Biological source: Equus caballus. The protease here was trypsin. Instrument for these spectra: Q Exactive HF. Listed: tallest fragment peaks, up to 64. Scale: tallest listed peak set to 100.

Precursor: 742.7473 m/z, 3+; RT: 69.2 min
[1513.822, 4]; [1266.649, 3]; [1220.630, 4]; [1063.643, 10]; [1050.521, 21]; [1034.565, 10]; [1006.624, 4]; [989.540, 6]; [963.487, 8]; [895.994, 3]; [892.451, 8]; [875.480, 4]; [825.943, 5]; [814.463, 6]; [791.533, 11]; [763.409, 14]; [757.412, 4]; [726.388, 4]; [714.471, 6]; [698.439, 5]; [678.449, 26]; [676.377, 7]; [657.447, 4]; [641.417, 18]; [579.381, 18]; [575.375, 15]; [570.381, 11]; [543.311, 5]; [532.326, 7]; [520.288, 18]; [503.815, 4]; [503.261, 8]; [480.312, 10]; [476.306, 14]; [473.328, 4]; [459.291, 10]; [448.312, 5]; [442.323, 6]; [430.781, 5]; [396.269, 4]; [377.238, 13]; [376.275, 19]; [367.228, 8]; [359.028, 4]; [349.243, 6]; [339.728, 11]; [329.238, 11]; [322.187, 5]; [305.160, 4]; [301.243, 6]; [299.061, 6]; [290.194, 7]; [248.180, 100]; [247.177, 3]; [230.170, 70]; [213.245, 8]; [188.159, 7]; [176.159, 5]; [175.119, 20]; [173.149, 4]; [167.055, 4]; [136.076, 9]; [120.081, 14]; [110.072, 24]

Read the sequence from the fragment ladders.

The precursor's neutral mass is 2225.220 Da, given m/z 742.7473 and charge 3+.

y ladder (C-terminus first), start = water + proton (19.018):
y1 175.119: +156.101 = R
y2 322.187: +147.068 = F
y4 520.288: +198.101 = tentatively P + T, order unknown
y(n) 676.377: +156.089 = tentatively R, or G + V, order unknown
y(n) 763.409: +87.032 = S
y(n) 892.451: +129.042 = E
y(n) 963.487: +71.036 = A
y(n) 1050.521: +87.034 = S
y(n) 1220.630: +170.109 = tentatively A + V, or G + L/I, order unknown
Delta (MH+ - last y): 1005.60 = residues not identified by this step

With a proton (1.007) as the starting point, the b ladder from the N-terminus reads:
b1 367.228: +366.221 = H with the terminal +229.16
b2 480.312: +113.084 = L/I
b3 579.381: +99.069 = V
b4 678.449: +99.068 = V
b5 791.533: +113.084 = L/I
b(n) 1006.624: +215.091 = tentatively N + T, or Q + S, order unknown
b(n) 1063.643: +57.019 = G

From b 1063.643, y 1050.521 and the neutral mass: 113.07 = L/I

Putting the steps together: [TMT6plex]-HLVVL[gap 215.091]GLSAES[gap 156.089][gap 198.101]FR. This is not a full sequence. L is written for L/I.

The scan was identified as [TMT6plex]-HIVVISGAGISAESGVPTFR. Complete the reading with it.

SGA accounts for the 215.091 gap (calc. 215.091).
GV accounts for the 156.089 gap (calc. 156.090).
PT accounts for the 198.101 gap (calc. 198.100).
Peptide mass: 2225.237 Da (calculated).

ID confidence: very high
Fragment matches: 175.12 (y(1)+); 322.19 (y(2)+); 520.29 (y(4)+); 676.38 (y(6)+); 763.41 (y(7)+); 892.45 (y(8)+); 963.49 (y(9)+); 1050.52 (y(10)+); 1220.63 (y(12)+); 367.23 (b(1)+); 480.31 (b(2)+); 579.38 (b(3)+); 290.19 (b(3)++); 678.45 (b(4)+); 339.73 (b(4)++); 791.53 (b(5)+); 396.27 (b(5)++); 1006.62 (b(8)+); 503.82 (b(8)++); 1063.64 (b(9)+); 532.33 (b(9)++); 305.16 (y(2)-NH3+); 503.26 (y(4)-NH3+); 430.78 (b(6)-H2O++); 459.29 (b(7)-H2O++); 110.07 (immonium H); 120.08 (immonium F); 230.17 (intact tag)